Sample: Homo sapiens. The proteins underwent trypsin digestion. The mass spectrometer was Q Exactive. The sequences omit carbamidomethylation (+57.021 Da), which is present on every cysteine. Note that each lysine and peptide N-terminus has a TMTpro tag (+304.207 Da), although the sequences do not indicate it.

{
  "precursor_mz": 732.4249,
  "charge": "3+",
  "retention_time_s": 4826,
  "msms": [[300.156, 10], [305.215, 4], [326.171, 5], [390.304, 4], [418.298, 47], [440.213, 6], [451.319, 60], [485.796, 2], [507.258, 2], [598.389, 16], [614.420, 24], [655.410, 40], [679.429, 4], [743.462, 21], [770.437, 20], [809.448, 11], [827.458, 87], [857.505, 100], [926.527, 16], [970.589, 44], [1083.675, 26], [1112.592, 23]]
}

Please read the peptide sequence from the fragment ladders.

The precursor at m/z 732.4249 with charge 3+ has a neutral mass of 2194.253 Da.

y series, C-terminal end first, starting from the mass of water plus a proton (19.018):
y1 451.319: +432.301 = K(+304.21)
y2 598.389: +147.070 = F
y3 655.410: +57.021 = G
y4 770.437: +115.027 = D
y5 827.458: +57.021 = G
y6 926.527: +99.069 = V
y? 1112.592: +186.065 = perhaps W, or A + D, or E + G (order unknown)
The last y ion falls 1082.67 short of MH+, which corresponds to unidentified residues

The b series goes from the N-terminus, and its starting value is a proton (1.007):
b1 418.298: +417.291 = L/I with the terminal +304.21
b3 614.420: +196.122 = perhaps P + V (order unknown)
b4 743.462: +129.042 = E
b5 857.505: +114.043 = N
b6 970.589: +113.084 = L/I
b7 1083.675: +113.086 = L/I

That gives L<196.122>ENLL<186.065>VGDGFK; these steps do not settle the rest. Leu and Ile weigh the same, so both are written L.

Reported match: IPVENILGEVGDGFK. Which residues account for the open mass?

The gap of 196.122 is PV, calculated 196.121.
The gap of 186.065 is GE, calculated 186.064.
Its calculated mass is 2194.249 Da, and the precursor gives 2194.253.

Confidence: 99%
Annotation:
- 857.51: b(5)
- 827.46: y(5)
- 451.32: y(1)
- 418.30: b(1)
- 970.59: b(6)
- 655.41: y(3)
- 1083.68: b(7)
- 614.42: b(3)
- 1112.59: y(8)
- 743.46: b(4)
- 770.44: y(4)
- 926.53: y(6)
- 598.39: y(2)
- 809.45: y(5)-H2O
- 300.16: int(LGE)
- 440.21: int(PVEN)
- 326.17: int(PVE)
- 305.22: tag ion
- 390.30: a(1)